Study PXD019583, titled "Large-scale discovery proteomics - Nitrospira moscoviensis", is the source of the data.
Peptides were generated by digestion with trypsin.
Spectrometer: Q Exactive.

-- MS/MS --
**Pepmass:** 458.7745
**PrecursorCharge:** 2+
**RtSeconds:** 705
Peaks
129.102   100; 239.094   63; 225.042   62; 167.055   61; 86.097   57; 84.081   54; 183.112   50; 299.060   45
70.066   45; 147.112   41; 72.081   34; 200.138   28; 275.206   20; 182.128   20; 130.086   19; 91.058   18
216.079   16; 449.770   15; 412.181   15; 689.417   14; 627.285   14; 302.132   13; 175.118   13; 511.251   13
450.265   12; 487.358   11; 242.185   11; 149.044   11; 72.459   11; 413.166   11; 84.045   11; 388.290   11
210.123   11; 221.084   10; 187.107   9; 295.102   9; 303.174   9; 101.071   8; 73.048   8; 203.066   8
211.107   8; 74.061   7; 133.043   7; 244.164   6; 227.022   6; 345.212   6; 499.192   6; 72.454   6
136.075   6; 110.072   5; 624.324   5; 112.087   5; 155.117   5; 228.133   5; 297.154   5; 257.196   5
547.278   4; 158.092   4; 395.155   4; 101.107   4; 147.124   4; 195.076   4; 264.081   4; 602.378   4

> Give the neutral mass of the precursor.
Evaluating 2 × (m/z − 1.00728) gives 915.534 Da.

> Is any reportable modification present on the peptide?
No.

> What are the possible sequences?
QVSDVLKK
Conf.: 99%

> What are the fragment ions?
* 129.102 = y1-H2O+
* 86.097 = Imm-L/I
* 84.081 = Imm-K-NH3
* 147.112 = y1+
* 72.081 = Imm-V
* 200.138 = a2+
* 275.206 = y2+
* 130.086 = y1-NH3+
* 449.770 = parent-H2O++
* 412.181 = b4-H2O+
* 689.417 = y6+
* 302.132 = internal-VSD
* 511.251 = b5-H2O+
* 450.265 = parent-NH3++
* 487.358 = y4+
* 413.166 = b4-NH3+
* 84.045 = Imm-Q-NH3
* 388.290 = y3+
* 210.123 = b2-H2O+
* 101.071 = a1+
* 211.107 = b2-NH3+
* 345.212 = y6++
* 228.133 = b2+
* 297.154 = b3-H2O+
* 257.196 = y2-H2O+
* 101.107 = Imm-K

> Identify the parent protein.
OmpA-like domain-containing protein (NITMOv2_2507, A0A0K2GD97), residues 409 to 416.

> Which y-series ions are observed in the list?
y1, y2, y3, y4 and y6.